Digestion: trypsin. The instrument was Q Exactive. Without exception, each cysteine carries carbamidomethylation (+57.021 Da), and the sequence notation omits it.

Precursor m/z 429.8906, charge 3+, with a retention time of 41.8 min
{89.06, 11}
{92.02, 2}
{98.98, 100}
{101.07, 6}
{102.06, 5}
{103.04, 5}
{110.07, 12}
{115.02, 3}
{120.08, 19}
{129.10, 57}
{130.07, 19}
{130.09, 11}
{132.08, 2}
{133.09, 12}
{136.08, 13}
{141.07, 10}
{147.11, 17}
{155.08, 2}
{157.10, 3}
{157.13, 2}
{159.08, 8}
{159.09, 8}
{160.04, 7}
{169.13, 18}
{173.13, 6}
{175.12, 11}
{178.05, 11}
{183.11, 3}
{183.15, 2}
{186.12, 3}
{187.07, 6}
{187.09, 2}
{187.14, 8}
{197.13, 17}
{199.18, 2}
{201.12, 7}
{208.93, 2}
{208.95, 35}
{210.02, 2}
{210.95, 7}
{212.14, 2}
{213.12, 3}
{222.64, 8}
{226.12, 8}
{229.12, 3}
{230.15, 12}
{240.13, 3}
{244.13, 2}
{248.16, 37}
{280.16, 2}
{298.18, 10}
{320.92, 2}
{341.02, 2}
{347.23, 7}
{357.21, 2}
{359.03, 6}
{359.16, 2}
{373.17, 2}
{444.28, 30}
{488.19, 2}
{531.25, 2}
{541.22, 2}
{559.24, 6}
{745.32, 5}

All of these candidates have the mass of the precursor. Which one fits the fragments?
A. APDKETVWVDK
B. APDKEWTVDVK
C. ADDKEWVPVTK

Choice C, ADDKEWVPVTK. The matched b and y ions number 1 for A, 1 for B and 9 for C.

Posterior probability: 99%
Annotation:
102.06  immonium E
129.10  y(1)-H2O
130.09  y(1)-NH3
147.11  y(1)
159.08  a(2)
159.09  immonium W
187.07  b(2)
222.64  y(4)^2
230.15  y(2)-H2O
248.16  y(2)
280.16  internal-PVT-H2O
298.18  internal-PVT
347.23  y(3)
373.17  b(6)^2
444.28  y(4)
541.22  b(5)-H2O
559.24  b(5)
745.32  b(6)